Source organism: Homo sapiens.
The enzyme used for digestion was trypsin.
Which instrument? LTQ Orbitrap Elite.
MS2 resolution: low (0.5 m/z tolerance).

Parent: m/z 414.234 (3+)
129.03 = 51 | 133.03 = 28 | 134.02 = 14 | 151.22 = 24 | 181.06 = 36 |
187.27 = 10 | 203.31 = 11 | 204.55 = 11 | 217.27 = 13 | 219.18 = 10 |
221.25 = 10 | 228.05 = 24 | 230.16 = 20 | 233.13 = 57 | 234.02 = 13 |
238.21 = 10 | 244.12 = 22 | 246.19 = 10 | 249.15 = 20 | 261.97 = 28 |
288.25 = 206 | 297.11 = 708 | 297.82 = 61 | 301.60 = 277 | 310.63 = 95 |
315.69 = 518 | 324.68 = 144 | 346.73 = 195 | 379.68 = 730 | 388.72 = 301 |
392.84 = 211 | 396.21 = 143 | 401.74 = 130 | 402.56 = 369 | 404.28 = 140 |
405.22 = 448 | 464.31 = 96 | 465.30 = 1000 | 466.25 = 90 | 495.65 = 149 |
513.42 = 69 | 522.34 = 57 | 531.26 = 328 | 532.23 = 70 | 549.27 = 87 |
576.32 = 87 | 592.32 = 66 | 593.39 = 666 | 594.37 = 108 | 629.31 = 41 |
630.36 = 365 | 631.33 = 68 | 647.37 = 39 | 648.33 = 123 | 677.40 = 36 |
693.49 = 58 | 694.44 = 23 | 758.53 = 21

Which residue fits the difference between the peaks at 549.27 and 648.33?
Subtraction gives 99.06, which matches the residue mass of valine (V) (99.07).

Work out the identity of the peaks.
181.06 (y1), 233.13 (y4^2), 244.12 (b2-18), 297.11 (y5^2), 315.69 (b6-18^2), 324.68 (b6^2), 346.73 (y6^2), 379.68 (b7-18^2), 388.72 (b7^2), 465.30 (y4), 466.25 (y4 iso1), 531.26 (b10^2), 549.27 (b5), 576.32 (y5-17), 593.39 (y5), 594.37 (y5 iso1), 648.33 (b6)

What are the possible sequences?
EK(+4.03)DTAVQGNIR(+6.02), almost certain

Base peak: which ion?
That peak, m/z 465.30, is y4: the last 4 residues (GNIR), charge 1+.

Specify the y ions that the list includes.
y1, y4, y5 and y6.

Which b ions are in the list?
b5, b6, b7 and b10.

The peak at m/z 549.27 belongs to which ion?
m/z: 549.27 | Ion: b5 | Description: the first 5 residues (EKDTA), charge 1+